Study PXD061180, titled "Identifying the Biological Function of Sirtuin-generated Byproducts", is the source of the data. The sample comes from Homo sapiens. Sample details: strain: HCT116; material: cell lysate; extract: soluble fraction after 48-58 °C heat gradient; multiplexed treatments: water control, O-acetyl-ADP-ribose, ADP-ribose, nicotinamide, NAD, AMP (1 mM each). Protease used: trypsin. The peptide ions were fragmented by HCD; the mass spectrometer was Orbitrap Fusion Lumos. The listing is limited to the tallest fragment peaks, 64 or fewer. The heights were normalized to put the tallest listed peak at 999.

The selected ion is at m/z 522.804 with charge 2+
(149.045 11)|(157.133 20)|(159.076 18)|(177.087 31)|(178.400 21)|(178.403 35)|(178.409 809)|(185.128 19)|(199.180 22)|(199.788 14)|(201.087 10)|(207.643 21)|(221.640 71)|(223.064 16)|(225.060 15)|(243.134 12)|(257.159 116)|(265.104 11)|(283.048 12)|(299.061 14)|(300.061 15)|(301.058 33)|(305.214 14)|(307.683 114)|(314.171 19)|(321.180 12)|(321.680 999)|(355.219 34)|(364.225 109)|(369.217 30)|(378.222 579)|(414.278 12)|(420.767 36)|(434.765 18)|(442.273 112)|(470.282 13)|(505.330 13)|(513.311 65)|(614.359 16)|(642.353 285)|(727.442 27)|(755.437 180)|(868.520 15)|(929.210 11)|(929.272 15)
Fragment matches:
  177.09 y2+ +AS
  442.27 b1+ +[TMTpro]-H
  513.31 b2+ +A
  642.35 b3+ +E
  755.44 b4+ +L
  378.22 b4++
  868.52 b5+ +I
  434.77 b5++
  470.28 b6++ +A
  159.08 y2-H2O+
  369.22 b4-H2O++
  414.28 a1+
  614.36 a3+
  727.44 a4+
  314.17 internal AEL
  305.21 tag ion
What it could be:
1. [TMTpro]-HAELIAS	99%
PTMs: a TMTpro tag on the N-terminus
Chemical formula: C40[13C]7H78N10[15N]2O14
Matched intensity: 35%
Bond coverage: 6 of 6
Taxon: Homo sapiens
Residues the ladder does not order: none